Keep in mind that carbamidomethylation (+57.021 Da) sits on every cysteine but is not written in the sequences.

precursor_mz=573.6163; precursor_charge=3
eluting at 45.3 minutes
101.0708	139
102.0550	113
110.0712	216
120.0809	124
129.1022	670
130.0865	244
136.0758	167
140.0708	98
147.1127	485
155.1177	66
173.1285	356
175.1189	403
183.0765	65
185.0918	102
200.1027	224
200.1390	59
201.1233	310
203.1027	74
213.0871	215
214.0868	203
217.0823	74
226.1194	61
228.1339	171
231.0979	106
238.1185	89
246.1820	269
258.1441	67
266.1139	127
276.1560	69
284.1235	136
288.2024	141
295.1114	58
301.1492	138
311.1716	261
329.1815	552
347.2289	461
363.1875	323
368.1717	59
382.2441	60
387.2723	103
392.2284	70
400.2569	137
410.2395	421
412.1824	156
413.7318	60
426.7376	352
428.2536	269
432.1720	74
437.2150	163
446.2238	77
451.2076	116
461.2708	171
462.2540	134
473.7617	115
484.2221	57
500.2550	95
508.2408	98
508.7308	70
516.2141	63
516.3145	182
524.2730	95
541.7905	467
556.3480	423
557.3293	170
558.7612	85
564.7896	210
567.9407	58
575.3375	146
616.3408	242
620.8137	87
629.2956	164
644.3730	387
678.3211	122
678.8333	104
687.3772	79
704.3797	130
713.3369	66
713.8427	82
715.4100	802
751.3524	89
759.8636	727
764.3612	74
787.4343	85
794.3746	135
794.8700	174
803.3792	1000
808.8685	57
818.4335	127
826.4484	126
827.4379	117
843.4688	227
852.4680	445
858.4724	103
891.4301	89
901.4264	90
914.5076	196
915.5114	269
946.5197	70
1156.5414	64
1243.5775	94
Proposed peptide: LSYDREHNELVSEK (99%)
PTMs: none
Monoisotopic mass: 1717.8271 Da
Error: -0.0 ppm
Interpreted peaks: y13 2+ 803.3792, y12 2+ 759.8636, y1-H2O 129.1022, y1 147.1127, a2 173.1285, y3 363.1875, b2 201.1233, y1-NH3 130.0865, Imm-H 110.0712, y13-NH3 2+ 794.8700, y5-H2O 557.3293, Imm-Y 136.0758, b10 2+ 629.2956, y5 575.3375, y13-H2O 2+ 794.3746, y4 462.2540, y6 704.3797, y7 818.4335, y11 2+ 678.3211, b7 2+ 451.2076, Imm-E 102.0550, b11 2+ 678.8333, b8 2+ 508.2408, b7 901.4264, y12-NH3 2+ 751.3524, y10 2+ 620.8137, b12-NH3 2+ 713.8427, b6 764.3612, y2 276.1560, y2-H2O 258.1441, b12-H2O 2+ 713.3369, precursor-NH3 3+ 567.9407
Another precursor seems to contribute: FM(ox)HVQELAR (2+), giving y1 175.1189, b2 295.1114, b3 432.1720, y5 616.3408, y6 715.4100, y7 852.4680

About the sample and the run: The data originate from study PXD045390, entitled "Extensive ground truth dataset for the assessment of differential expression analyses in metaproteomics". Digestion enzyme: trypsin. These are HCD spectra acquired on Orbitrap Exploris 480.